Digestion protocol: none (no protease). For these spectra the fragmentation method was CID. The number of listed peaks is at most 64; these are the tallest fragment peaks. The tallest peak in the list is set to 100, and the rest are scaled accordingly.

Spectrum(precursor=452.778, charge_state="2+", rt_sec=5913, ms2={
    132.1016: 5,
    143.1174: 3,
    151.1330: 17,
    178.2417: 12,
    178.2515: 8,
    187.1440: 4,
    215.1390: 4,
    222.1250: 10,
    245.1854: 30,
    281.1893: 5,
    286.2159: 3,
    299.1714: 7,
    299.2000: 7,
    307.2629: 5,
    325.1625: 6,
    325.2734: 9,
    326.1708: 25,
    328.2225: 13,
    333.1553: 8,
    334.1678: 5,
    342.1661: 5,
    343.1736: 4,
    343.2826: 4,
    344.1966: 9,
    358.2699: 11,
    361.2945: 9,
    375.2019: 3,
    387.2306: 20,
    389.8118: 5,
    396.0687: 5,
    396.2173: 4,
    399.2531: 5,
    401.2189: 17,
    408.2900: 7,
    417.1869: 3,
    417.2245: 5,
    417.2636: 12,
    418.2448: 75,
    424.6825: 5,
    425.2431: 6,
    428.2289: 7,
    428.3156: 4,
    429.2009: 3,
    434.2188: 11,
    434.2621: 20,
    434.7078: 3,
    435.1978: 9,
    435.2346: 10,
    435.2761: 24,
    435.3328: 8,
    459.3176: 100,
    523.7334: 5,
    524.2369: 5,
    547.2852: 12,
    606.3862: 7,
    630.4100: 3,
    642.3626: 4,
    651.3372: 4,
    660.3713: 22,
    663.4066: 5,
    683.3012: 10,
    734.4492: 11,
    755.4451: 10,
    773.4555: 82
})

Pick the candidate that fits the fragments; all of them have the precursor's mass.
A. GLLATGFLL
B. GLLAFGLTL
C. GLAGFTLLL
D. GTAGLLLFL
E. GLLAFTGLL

Choice C (GLAGFTLLL). b and y ion matches: 5 for A, 3 for B, 11 for C, 2 for D and 5 for E.

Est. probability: 99%
Identified fragments: 132.1016 [y1+]; 245.1854 [y2+]; 358.2699 [y3+]; 459.3176 [y4+]; 606.3862 [y5+]; 663.4066 [y6+]; 734.4492 [y7+]; 299.1714 [b4+]; 547.2852 [b6+]; 660.3713 [b7+]; 773.4555 [b8+]; 428.2289 [b5-H2O+]; 642.3626 [b7-H2O+]; 755.4451 [b8-H2O+]; 143.1174 [a2+]; 187.1440 [int TL-CO]; 215.1390 [int TL]; 328.2225 [int TLL]